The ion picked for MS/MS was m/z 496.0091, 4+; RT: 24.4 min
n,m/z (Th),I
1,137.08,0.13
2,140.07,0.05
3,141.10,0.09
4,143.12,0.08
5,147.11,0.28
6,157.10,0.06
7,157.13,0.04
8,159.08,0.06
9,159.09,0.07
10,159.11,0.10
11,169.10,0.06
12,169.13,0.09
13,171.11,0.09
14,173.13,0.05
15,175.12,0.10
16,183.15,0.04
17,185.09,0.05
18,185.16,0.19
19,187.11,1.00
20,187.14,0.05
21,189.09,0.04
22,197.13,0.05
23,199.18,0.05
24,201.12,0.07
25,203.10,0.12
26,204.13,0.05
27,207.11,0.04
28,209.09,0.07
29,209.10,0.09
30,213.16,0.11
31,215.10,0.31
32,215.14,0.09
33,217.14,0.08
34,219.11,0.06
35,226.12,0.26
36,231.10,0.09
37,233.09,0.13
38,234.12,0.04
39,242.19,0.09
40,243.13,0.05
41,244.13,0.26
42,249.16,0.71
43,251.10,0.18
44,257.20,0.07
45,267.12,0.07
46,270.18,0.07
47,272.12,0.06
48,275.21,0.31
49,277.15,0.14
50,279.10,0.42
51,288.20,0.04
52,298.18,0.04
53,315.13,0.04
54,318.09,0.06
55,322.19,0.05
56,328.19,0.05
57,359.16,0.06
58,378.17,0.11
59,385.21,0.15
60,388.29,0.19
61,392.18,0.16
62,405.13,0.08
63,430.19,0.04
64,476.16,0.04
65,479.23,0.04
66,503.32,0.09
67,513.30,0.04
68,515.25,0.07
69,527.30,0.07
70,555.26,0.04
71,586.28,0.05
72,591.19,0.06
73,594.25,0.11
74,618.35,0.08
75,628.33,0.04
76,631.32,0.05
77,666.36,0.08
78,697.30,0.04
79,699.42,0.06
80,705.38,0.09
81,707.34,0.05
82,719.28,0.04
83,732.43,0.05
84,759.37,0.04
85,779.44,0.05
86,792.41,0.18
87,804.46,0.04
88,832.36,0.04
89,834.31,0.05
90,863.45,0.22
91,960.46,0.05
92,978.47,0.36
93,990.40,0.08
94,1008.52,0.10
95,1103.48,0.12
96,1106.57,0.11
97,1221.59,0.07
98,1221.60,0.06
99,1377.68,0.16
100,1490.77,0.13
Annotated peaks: 249.16 [a2] | 978.47 [y9] | 275.21 [y2] | 147.11 [y1] | 863.45 [y8] | 388.29 [y3] | 792.41 [y7] | 1377.68 [y13] | 392.18 [b3] | 385.21 [DVLG internal] | 277.15 [b2] | 1490.77 [y14] | 1106.57 [y10] | 378.17 [YDV internal] | 705.38 [y6] | 503.32 [y4] | 618.35 [y5] | 405.13 [SSDD internal] | 257.20 [y2-H2O] | 270.18 [VLG internal] | 359.16 [DKN[Deamidated] internal] | 1221.60 [y11] | 272.12 [GVD internal] | 318.09 [SDD internal] | 960.46 [y9-H2O] | 328.19 [DVL internal] | 430.19 [DKN[Deamidated]A internal]
Top hit: LYDVLGVDKN[Deamidated]ASSDDIKK (0.99)
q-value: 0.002
From protein: DnaJ protein, putative (PF3D7_0629200, C6KTC7)
Observed mass: 1980.007 Da

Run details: organism=Plasmodium falciparum 3D7. Recorded for this sample: strain: 3D7; genotype: PfMed31 HA-tagged; treatment: bait: PfMed31-HA. Peptides were produced with trypsin as the protease. Spectra from Q Exactive.